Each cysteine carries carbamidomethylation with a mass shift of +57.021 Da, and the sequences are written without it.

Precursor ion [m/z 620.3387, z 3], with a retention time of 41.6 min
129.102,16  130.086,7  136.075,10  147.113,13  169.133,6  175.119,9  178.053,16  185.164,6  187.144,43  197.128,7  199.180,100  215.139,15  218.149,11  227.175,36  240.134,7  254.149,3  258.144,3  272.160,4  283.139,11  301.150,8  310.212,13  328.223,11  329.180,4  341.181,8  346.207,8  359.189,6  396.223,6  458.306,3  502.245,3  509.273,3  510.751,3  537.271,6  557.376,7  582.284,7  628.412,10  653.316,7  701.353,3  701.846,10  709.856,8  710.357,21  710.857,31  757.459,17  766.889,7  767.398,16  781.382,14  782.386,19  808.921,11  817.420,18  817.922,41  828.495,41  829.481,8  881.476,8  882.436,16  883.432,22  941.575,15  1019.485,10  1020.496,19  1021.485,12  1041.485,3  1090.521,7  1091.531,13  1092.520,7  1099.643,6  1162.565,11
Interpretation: IITIGSIAAHTGAGSYGAAK
Posterior probability: 0.99
Chemical formula: C82H135N23O26 | Error: -0.3 ppm | Matched intensity: 37% | Bond coverage: 12 of 19 | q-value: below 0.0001 | Source protein: 3-oxoacyl-[acyl-carrier-protein] reductase (RAM_42255, A0A9R0UDL4) | Protein's organism: Amycolatopsis mediterranei | Stretches of unproven order: G5-A8, G12-A13, G14-S15, G17-A18
Ion assignments:
129.102,16[y1-H2O]  130.086,7[y1-NH3]  136.075,10[imm. Y]  147.113,13[y1]  169.133,6[?]  175.119,9[?]  178.053,16[?]  185.164,6[?]  187.144,43[?]  197.128,7[?]  199.180,100[a2]  215.139,15[?]  218.149,11[y2]  227.175,36[b2]  240.134,7[IGS-H2O internal]  254.149,3[?]  258.144,3[IGS internal]  272.160,4[y3-NH3]  283.139,11[?]  301.150,8[?]  310.212,13[b3-H2O]  328.223,11[b3]  329.180,4[y4-NH3]  341.181,8[?]  346.207,8[y4]  359.189,6[TIGS internal]  396.223,6[?]  458.306,3[?]  502.245,3[?]  509.273,3[y5]  510.751,3[?]  537.271,6[?]  557.376,7[?]  582.284,7[?]  628.412,10[?]  653.316,7[y7]  701.353,3[y16-NH3++]  701.846,10[?]  709.856,8[y16++]  710.357,21[?]  710.857,31[?]  757.459,17[?]  766.889,7[?]  767.398,16[?]  781.382,14[y9]  782.386,19[?]  808.921,11[?]  817.420,18[?]  817.922,41[?]  828.495,41[?]  829.481,8[?]  881.476,8[?]  882.436,16[y10]  883.432,22[?]  941.575,15[?]  1019.485,10[y11]  1020.496,19[?]  1021.485,12[?]  1041.485,3[?]  1090.521,7[y12]  1091.531,13[?]  1092.520,7[?]  1099.643,6[?]  1162.565,11[?]

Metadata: The sample is from Amycolatopsis mediterranei S699. Enzyme: trypsin. Spectrometer: Q Exactive.